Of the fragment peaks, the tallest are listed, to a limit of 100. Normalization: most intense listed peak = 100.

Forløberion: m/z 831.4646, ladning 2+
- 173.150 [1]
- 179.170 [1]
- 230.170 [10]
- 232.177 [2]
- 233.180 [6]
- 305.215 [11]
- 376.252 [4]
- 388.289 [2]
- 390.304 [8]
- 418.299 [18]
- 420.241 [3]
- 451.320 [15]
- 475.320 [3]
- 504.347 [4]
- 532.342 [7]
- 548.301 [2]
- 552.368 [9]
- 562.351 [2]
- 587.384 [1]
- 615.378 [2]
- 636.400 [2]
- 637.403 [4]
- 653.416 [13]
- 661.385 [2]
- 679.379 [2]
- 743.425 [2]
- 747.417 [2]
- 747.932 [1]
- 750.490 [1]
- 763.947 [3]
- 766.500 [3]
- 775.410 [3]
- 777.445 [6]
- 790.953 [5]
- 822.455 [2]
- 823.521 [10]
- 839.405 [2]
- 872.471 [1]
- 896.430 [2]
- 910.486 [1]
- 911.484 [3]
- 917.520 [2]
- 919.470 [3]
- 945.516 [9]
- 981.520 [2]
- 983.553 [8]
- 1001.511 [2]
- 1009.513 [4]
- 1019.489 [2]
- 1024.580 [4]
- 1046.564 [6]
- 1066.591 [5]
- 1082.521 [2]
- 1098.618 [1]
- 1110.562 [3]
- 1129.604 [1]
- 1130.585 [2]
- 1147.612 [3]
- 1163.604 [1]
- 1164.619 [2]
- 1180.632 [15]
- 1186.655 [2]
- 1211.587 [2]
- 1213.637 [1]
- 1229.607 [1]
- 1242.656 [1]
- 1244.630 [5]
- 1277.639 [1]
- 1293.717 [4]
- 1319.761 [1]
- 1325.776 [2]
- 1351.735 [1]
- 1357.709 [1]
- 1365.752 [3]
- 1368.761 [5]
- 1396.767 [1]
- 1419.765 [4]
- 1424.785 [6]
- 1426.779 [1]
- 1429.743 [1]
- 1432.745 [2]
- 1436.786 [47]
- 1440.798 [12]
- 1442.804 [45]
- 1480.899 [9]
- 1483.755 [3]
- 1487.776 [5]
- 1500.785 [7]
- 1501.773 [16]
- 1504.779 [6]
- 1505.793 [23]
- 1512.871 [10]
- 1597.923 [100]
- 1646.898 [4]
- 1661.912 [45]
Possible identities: {"[+304.2071]-INM[+15.9949]C[+57.0215]GLTTK[+304.2071]": "99%"}
Mods: a TMTpro tag on the N-terminus, oxidation on M3, carbamidomethylation on C4 and a TMTpro tag on K9 | Calculated monoisotopic mass: 1660.9137 Da | Precursor error: +0.5 ppm | Intensity explained: 34% | Protein: Aspartate aminotransferase, cytoplasmic (Got1, P13221) | Precursor neutral mass: 1660.915 Da | Residues the ladder does not order: none
Fragment assignments:
451.320	y1
552.368	y2
653.416	y3
766.500	y4
823.521	y5
983.553	y6
1130.585	y7
1244.630	y8
418.299	b1
532.342	b2
679.379	b3
839.405	b4
896.430	b5
1009.513	b6
1110.562	b7
1066.591	y7-CH4SO
1180.632	y8-CH4SO
615.378	b3-CH4SO
775.410	b4-CH4SO
945.516	b6-CH4SO
1046.564	b7-CH4SO
1147.612	b8-CH4SO
390.304	a1
504.347	a2
981.520	a6
822.455	precursor-H2O^2+
1661.912	precursor
305.215	cleaved tag

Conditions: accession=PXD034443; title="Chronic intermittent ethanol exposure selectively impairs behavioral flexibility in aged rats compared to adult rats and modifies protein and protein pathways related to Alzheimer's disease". Organism(s): Rattus norvegicus. Sample conditions: material: hippocampus; time: young adult (8 weeks old at start); tmt mix: ethanol gavage and water gavage rats; fraction: 11. Protease for the digest: trypsin. The instrument used was Q Exactive HF.